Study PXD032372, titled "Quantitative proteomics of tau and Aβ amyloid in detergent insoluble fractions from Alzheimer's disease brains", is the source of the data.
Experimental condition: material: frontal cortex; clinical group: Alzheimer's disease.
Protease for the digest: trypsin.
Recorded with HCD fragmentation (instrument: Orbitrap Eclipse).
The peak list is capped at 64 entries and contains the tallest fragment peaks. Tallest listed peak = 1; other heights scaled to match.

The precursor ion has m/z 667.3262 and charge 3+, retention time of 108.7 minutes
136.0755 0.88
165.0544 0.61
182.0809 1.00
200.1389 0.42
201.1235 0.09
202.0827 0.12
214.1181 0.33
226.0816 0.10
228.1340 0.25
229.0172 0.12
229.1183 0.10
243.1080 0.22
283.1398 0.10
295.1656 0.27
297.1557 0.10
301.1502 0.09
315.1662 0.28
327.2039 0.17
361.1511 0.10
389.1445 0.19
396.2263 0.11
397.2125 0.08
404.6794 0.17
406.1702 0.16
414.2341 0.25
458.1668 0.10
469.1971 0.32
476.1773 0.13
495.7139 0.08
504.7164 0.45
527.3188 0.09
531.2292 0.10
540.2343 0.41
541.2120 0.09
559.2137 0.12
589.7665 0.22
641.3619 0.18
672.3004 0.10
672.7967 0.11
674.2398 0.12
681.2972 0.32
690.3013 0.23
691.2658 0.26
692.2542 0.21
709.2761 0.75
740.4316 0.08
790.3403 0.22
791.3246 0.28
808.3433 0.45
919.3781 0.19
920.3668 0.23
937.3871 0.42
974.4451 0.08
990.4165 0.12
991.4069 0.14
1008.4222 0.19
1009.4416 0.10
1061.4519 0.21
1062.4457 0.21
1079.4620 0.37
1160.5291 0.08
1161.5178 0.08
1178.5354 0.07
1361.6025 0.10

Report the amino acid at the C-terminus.
It is tyrosine (Y).

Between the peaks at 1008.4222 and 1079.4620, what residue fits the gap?
That is a gap of 71.0398, so it matches alanine (A) (residue mass 71.0371).

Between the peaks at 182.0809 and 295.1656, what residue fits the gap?
The gap amounts to 113.0847; the matching residue is leucine or isoleucine (L/I) at residue mass 113.0841.

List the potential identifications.
QNYSTDVEAAVNSLVNLY (prob. 99%)

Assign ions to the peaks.
mz,ion
136.0755,Y immonium
182.0809,y1
200.1389,NL-CO internal
201.1235,SL internal
202.0827,NS internal
214.1181,VN internal
226.0816,b2-NH3
228.1340,NL internal
229.1183,VE internal
243.1080,b2
283.1398,VNS-H2O internal
295.1656,y2
297.1557,NSL-H2O internal
301.1502,VNS internal
315.1662,NSL internal
327.2039,LVN internal
389.1445,b3-NH3
406.1702,b3
414.2341,VNSL internal
476.1773,b4-NH3
691.2658,b6-H2O
692.2542,b6-NH3
709.2761,b6
790.3403,b7-H2O
791.3246,b7-NH3
808.3433,b7
919.3781,b8-H2O
920.3668,b8-NH3
937.3871,b8
990.4165,b9-H2O
991.4069,b9-NH3
1008.4222,b9
1061.4519,b10-H2O
1062.4457,b10-NH3
1079.4620,b10
1160.5291,b11-H2O
1178.5354,b11
1361.6025,b13-H2O

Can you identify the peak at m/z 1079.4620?
At m/z 1079.4620 the ion is b10, which denotes the first 10 residues (QNYSTDVEAA), charge 1+.

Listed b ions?
b2, b3, b6, b7, b8, b9, b10 and b11.